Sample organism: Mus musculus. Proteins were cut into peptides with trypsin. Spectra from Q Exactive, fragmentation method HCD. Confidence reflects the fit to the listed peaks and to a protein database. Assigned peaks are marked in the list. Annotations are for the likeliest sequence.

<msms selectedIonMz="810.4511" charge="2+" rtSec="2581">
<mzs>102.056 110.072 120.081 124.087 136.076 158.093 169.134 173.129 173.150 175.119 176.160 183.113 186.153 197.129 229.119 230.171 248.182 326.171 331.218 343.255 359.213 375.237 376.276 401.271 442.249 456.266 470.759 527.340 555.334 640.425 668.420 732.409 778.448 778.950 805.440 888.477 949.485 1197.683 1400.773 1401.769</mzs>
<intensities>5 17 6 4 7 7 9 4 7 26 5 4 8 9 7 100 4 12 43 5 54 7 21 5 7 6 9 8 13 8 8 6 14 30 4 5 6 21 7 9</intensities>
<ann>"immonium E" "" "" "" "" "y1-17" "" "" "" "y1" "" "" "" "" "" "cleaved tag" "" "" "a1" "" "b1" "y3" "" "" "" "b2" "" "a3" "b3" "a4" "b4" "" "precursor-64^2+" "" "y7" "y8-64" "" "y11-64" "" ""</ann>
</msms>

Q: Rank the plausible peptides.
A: (+229.16)-EPVIM(+15.99)STLETVR (0.99)

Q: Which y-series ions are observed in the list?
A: y1, y3 and y7.

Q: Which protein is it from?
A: Dystrophin (Dmd, P11531), residues 2852 to 2863.